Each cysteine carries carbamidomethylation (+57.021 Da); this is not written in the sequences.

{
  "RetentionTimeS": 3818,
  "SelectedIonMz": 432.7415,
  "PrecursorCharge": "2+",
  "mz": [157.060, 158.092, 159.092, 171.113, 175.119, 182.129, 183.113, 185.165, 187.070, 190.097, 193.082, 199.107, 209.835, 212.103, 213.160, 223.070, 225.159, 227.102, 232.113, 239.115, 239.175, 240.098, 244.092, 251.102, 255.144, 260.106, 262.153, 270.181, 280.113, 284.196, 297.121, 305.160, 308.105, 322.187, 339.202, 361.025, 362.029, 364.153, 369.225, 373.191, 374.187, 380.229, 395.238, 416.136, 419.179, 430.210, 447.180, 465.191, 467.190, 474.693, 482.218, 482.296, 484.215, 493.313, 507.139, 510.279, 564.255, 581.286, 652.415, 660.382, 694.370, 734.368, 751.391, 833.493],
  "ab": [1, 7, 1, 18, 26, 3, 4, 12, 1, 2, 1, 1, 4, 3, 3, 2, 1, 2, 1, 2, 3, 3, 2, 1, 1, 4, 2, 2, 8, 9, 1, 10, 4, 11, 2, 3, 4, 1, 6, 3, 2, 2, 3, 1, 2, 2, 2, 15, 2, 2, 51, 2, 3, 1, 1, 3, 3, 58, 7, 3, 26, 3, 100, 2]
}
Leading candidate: LGLVCFR (0.99)
Molecular formula: C39H65N11O9S | Theoretical neutral mass: 863.4687 Da | Error: -0.3 ppm | Share of listed intensity explained: 80% | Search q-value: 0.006 | Observed mass: 863.468 Da
Labelled peaks: y1 +R (175.119), y2 +F (322.187), y3 +C (482.218), y4 +V (581.286), y5 +L (694.370), y6 +G (751.391), b2 +LG (171.113), b3 +L (284.196), y1-NH3 (158.092), y2-NH3 (305.160), y3-NH3 (465.191), y4-NH3 (564.255), y6-NH3 (734.368), internal-LV-CO (185.165), internal-LV (213.160), internal-VC-CO (232.113), internal-VC (260.106), internal-GLV (270.181), internal-CF-CO (280.113), internal-CF (308.105), internal-LVC (373.191), internal-GLVC (430.210)

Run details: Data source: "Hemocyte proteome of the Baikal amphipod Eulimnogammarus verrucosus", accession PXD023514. Recorded for this sample: organism: Eulimnogammarus verrucosus; material: hemocytes. The protein sample was treated with trypsin for digestion. Instrument: Q Exactive.